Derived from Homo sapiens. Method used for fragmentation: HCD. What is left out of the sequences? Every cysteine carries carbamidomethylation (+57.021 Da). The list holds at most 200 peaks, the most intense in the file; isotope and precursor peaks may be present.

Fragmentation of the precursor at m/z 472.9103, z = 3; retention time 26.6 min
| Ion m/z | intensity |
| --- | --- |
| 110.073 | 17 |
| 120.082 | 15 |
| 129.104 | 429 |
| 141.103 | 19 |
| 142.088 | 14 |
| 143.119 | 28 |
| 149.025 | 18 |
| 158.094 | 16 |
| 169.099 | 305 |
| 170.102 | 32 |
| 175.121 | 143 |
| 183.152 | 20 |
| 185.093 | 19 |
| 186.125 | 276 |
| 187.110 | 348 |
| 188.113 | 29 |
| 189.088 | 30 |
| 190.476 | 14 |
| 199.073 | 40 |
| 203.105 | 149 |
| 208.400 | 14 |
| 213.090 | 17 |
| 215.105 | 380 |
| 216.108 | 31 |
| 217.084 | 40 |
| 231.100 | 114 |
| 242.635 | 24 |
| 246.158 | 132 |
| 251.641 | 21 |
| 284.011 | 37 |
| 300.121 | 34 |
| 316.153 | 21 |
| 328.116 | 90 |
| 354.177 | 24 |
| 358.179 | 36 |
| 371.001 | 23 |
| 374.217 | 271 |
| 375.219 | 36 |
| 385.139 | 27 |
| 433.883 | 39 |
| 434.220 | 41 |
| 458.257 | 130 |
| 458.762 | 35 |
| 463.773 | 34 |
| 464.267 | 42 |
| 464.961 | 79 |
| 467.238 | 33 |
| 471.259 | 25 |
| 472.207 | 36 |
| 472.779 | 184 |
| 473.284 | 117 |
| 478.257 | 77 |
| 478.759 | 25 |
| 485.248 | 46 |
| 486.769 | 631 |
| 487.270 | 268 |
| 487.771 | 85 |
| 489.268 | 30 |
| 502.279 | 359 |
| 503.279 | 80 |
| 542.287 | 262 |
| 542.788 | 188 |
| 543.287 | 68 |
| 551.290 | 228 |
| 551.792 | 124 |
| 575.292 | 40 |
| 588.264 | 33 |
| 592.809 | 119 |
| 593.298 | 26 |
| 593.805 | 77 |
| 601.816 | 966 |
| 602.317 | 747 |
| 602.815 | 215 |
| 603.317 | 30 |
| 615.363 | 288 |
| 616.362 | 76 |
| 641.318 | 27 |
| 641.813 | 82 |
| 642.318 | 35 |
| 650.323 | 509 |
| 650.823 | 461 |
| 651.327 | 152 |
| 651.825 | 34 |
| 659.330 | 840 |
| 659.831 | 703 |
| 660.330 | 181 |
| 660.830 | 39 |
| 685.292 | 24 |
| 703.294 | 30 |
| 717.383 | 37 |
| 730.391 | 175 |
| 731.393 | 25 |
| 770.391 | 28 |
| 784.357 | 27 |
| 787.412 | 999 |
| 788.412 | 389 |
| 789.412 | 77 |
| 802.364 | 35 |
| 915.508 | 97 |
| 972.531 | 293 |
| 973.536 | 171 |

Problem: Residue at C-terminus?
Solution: That is arginine (R).

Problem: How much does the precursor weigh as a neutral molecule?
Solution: M = (m/z − 1.00728) × 3 = 1415.709 Da.

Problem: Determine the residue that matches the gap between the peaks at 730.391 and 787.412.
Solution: Taking the difference yields 57.021, in agreement with glycine (G), residue mass 57.021.

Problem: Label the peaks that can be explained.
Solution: 787.41 (y7), 601.82 (y11++), 659.33 (y12++), 602.32 (y11++ M+1), 659.83 (y12++ M+1), 486.77 (y9++), 650.32 (y12-H2O++), 650.82 (y12-H2O++ M+1), 788.41 (y7 M+1), 215.11 (b2), 502.28 (y4), 187.11 (a2), 972.53 (y9), 615.36 (y5), 186.13 (GK internal), 374.22 (y3), 487.27 (y9++ M+1), 542.29 (y10-H2O++), 551.29 (y10++), 602.82 (y11++ M+2), 542.79 (y10-H2O++ M+1), 660.33 (y12++ M+2), 730.39 (y6), 973.54 (y9 M+1), 651.33 (y12-H2O++ M+2), 203.11 (TE-CO internal), 175.12 (y1), 246.16 (y2), 458.26 (y8++), 551.79 (y10++ M+1), 592.81 (y11-H2O++), 231.10 (TE internal), 915.51 (y8), 487.77 (y9++ M+2), 503.28 (y4 M+1), 478.26 (y9-NH3++), 789.41 (y7 M+2), 616.36 (y5 M+1), 543.29 (y10-H2O++ M+2), 485.25 (y4-NH3), 217.08 (DT internal), 199.07 (DT-H2O internal), 660.83 (y12++ M+3), 375.22 (y3 M+1), 802.36 (b8), 458.76 (y8++ M+1), 651.83 (y12-H2O++ M+3), 467.24 (precursor-NH3+++), 216.11 (b2 M+1), 603.32 (y11++ M+3), 189.09 (DT-CO internal), 188.11 (a2 M+1), 770.39 (y7-NH3), 784.36 (b8-H2O), 593.30 (y11-NH3++), 731.39 (y6 M+1), 478.76 (y9-NH3++ M+1), 316.15 (b3), 251.64 (y4++), 213.09 (TE-H2O internal), 158.09 (y1-NH3)

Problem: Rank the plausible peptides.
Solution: {"VDTEGKGDIQQAR": 0.99}